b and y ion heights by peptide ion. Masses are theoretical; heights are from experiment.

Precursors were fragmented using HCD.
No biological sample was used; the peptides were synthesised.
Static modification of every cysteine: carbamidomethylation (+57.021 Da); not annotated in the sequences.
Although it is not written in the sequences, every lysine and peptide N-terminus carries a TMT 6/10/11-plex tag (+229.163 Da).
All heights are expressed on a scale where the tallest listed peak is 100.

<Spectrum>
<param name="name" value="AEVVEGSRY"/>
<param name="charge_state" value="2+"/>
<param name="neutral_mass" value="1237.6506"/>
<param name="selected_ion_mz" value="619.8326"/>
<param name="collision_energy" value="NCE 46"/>
<m_z>182.081 301.207 338.182 425.214 430.250 482.236 529.318 611.278 628.387 710.347 757.429 809.415 814.451 938.458</m_z>
<h>6 36 6 3 100 21 67 3 24 3 10 5 6 2</h>
<label>"y1" "b1" "y2" "y3" "b2" "y4" "b3" "y5" "b4" "y6" "b5" "y7" "b6" "y8"</label>
</Spectrum>

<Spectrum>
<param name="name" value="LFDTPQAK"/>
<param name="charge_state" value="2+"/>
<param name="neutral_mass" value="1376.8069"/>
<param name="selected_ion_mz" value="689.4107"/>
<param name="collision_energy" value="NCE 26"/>
<m_z>336.716 343.254 376.276 447.313 490.323 575.371 605.350 672.424 706.397 773.472 888.499 931.509 1002.546 1035.567</m_z>
<h>1 33 14 10 14 3 100 48 30 78 13 5 6 20</h>
<label>"y4 2+" "b1" "y1" "y2" "b2" "y3" "b3" "y4" "b4" "y5" "y6" "b6" "b7" "y7"</label>
</Spectrum>

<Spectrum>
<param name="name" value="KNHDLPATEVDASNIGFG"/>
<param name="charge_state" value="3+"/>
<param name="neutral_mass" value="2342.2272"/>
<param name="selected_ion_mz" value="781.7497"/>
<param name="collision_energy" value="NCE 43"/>
<m_z>223.108 280.129 351.239 419.769 477.282 533.824 582.351 587.428 617.869 668.393 701.471 732.914 782.448 838.530 839.962 875.480 953.557 1066.641</m_z>
<h>7 2 2 6 100 58 15 4 24 10 3 27 4 2 12 1 18 8</h>
<label>"y2" "y3" "b2 2+" "b3 2+" "b4 2+" "b5 2+" "b6 2+" "b1" "b7 2+" "b8 2+" "b2" "b9 2+" "b10 2+" "b3" "b11 2+" "b12 2+" "b4" "b5"</label>
</Spectrum>